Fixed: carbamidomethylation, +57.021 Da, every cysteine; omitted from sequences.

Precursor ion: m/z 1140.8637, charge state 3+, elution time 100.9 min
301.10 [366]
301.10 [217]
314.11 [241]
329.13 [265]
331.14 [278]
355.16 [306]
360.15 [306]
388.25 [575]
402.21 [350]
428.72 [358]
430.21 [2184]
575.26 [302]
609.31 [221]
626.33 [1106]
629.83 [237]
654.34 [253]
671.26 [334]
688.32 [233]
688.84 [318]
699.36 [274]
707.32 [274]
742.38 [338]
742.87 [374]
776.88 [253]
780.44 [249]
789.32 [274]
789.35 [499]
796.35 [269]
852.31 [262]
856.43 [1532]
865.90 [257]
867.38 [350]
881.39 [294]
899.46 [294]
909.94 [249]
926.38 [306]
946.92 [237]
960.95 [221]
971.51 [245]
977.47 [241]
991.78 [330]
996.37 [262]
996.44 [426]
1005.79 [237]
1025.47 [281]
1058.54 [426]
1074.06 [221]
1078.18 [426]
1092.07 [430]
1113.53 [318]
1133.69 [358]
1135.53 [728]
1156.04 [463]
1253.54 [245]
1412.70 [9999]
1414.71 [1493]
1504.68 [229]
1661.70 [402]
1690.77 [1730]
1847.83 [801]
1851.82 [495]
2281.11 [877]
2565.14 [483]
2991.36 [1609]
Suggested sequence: CGLVPVMVEQYDADLCSAPGEASSYYAVAVAK (probable)
Calculated mass: 3419.5724 Da; Precursor mass error: -0.9 ppm; Bond coverage: 12 of 31; Stretches of unproven order: C1-L3, P5-V6, M7-V8, E9-Q10, Y11-L15, C16-S17, P19-G20, E21-A22, S24-V28, A29-K32
Assigned peaks:
* 331.14 = b3
* 355.16 = APGE internal
* 388.25 = y4
* 402.21 = a4
* 430.21 = b4
* 626.33 = b6
* 629.83 = y12++
* 742.38 = y15++
* 776.88 = y16-H2O++
* 856.43 = b8
* 865.90 = y17++
* 971.51 = y9
* 1058.54 = y10
* 1113.53 = b10
* 1412.70 = y14
* 1690.77 = b15
* 2565.14 = y24
* 2991.36 = y28

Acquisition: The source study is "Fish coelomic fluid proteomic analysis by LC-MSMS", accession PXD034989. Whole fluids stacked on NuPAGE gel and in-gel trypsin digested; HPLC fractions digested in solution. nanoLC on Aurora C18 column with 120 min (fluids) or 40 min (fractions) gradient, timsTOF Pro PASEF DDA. Cleaved with trypsin. The mass spectrometer used for acquisition was timsTOF Pro.